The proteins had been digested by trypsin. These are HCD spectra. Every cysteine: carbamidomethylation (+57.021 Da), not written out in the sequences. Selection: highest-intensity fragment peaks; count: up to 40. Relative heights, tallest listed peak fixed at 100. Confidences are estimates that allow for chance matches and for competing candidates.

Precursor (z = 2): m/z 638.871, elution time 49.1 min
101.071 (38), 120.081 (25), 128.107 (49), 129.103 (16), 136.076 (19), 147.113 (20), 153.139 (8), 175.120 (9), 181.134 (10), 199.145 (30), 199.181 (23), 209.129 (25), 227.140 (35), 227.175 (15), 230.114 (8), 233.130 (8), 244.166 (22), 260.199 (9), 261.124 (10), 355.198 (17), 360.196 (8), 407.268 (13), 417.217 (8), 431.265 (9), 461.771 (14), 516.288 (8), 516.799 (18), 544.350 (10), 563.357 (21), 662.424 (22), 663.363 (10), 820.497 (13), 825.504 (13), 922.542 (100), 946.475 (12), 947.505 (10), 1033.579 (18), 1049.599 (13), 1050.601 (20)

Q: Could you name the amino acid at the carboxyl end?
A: Lysine (K)

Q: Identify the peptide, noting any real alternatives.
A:
1) [Acetyl]-LAQPYVGVFLK, firm

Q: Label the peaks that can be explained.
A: imm(Q) at 101.071, imm(F) at 120.081, a1 at 128.107, y1-H2O at 129.103, imm(Y) at 136.076, y1 at 147.113, a2 at 199.145, b2-H2O at 209.129, b2 at 227.140, int(PY-CO) at 233.130, y2 at 260.199, int(PY) at 261.124, b3 at 355.198, y3 at 407.268, int(PYVG) at 417.217, y8++ at 461.771, y5 at 563.357, y6 at 662.424, y8 at 922.542, y9-NH3 at 1033.579, y9 at 1050.601
Probably co-isolated: LLTQYILNLGK, 2+, precursor 638.39. Ions: b2 at 227.175, y4 at 431.265, y5 at 544.350, y7 at 820.497, y9 at 1049.599